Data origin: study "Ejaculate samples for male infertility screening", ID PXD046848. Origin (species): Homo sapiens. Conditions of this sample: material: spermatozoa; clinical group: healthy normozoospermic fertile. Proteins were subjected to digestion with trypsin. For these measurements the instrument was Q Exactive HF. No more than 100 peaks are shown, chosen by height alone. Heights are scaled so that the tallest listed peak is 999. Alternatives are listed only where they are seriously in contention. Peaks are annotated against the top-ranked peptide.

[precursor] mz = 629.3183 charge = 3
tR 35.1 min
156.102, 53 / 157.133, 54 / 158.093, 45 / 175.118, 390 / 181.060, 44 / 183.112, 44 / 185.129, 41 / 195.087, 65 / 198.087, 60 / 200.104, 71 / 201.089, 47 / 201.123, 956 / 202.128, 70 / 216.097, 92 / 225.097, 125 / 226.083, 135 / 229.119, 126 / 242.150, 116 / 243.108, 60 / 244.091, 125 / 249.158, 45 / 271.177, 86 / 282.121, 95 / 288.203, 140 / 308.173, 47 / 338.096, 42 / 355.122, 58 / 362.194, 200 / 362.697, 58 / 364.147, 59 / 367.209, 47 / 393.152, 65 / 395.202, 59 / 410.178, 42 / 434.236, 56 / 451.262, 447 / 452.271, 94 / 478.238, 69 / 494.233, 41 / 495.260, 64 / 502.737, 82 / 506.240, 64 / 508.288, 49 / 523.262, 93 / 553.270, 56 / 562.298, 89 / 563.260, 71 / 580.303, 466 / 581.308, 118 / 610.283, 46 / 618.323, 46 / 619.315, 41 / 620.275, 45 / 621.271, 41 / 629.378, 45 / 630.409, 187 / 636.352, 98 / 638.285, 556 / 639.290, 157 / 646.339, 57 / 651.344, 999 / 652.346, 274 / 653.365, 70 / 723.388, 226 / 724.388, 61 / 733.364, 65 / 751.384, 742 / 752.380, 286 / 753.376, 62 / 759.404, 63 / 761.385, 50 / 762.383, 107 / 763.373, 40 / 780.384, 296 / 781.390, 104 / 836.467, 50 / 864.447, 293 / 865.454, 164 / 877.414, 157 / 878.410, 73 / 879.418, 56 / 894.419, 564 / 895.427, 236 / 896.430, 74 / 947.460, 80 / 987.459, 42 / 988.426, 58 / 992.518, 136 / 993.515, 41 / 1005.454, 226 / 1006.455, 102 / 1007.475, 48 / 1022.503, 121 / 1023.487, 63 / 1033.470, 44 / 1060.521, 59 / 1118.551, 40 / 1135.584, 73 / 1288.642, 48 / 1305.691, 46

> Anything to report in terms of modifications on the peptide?
Nope.

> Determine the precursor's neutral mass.
That works out to 1884.933 Da: (m/z − 1.00728) × 3.

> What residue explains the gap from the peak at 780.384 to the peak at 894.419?
A difference of 114.035 is observed; it matches asparagine (N), residue mass 114.043.

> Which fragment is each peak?
175.118 is y1, 288.203 is y2, 451.262 is y3, 580.303 is y4, 651.344 is y5, 780.384 is y6, 894.419 is y7, 1022.503 is y8, 1135.584 is y9, 1305.691 is y11, 229.119 is b2, 638.285 is b6, 751.384 is b7, 864.447 is b8, 992.518 is b9, 158.093 is y1-NH3, 271.177 is y2-NH3, 434.236 is y3-NH3, 562.298 is y4-H2O, 762.383 is y6-H2O, 763.373 is y6-NH3, 877.414 is y7-NH3, 1005.454 is y8-NH3, 502.737 is y8-H2O(2+), 1118.551 is y9-NH3, 563.260 is b5-H2O, 620.275 is b6-H2O, 733.364 is b7-H2O, 1288.642 is b12-H2O, 201.123 is a2, 195.087 is int HG, 198.087 is int QS-H2O, 201.089 is int EA, 216.097 is int QS, 225.097 is int SH, 226.083 is int NE-H2O, 242.150 is int IQ, 243.108 is int QN, 244.091 is int NE, 282.121 is int SHG, 308.173 is int HGI, 364.147 is int AEY, 395.202 is int SHGI, 410.178 is int QSHG, 202.128 is a2 isotope, 581.308 is y4 isotope, 639.290 is b6 isotope, 652.346 is y5 isotope, 781.390 is y6 isotope, 865.454 is b8 isotope, 878.410 is y7-NH3 isotope, 879.418 is y7-NH3 2nd isotope, 895.427 is y7 isotope, 896.430 is y7 2nd isotope, 993.515 is b9 isotope, 1006.455 is y8-NH3 isotope

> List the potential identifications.
DIQSHGIIQNEAEYLR [99%]

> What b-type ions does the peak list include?
b2, b6, b7, b8 and b9.